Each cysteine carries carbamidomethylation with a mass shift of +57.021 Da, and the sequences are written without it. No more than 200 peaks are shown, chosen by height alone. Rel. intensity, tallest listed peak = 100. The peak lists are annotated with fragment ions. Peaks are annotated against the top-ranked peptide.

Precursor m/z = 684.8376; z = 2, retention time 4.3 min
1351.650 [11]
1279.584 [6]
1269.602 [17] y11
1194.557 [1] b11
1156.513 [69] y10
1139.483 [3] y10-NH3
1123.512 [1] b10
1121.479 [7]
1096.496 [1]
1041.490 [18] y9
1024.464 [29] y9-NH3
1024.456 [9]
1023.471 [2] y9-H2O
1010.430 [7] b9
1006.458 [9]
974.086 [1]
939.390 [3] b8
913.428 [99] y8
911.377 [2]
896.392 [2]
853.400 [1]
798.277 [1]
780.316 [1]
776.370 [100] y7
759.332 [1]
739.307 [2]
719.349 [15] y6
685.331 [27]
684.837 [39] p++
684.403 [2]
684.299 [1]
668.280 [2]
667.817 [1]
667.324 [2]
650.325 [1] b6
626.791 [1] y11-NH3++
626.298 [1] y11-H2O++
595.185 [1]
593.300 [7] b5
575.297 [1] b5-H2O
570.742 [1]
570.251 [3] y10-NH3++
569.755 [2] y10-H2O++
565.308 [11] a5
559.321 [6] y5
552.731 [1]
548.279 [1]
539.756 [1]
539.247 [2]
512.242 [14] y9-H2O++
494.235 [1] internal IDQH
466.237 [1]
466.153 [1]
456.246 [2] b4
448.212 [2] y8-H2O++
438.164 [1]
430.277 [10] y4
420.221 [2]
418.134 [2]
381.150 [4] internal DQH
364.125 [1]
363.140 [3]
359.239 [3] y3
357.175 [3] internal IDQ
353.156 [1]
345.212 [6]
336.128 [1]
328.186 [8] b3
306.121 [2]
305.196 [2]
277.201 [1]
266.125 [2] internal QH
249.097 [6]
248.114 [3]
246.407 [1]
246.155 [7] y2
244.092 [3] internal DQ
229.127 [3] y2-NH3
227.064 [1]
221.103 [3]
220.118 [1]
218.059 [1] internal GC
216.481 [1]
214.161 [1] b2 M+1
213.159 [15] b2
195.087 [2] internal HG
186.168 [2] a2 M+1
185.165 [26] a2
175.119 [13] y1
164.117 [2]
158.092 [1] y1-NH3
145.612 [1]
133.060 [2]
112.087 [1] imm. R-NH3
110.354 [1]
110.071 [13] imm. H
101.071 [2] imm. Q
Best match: VIDQHGCEAIAR
ID confidence: 99%
Competing matches: none
Mods: only the fixed ones
Elemental formula: C56H93N19O19S
Monoisotopic mass: 1367.6616 Da
Intensity explained: 80%
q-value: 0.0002

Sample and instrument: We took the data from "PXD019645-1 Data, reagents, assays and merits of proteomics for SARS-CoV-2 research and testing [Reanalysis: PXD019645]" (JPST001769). The digestion used trypsin. Tandem mass spectra were obtained on Orbitrap Fusion Lumos.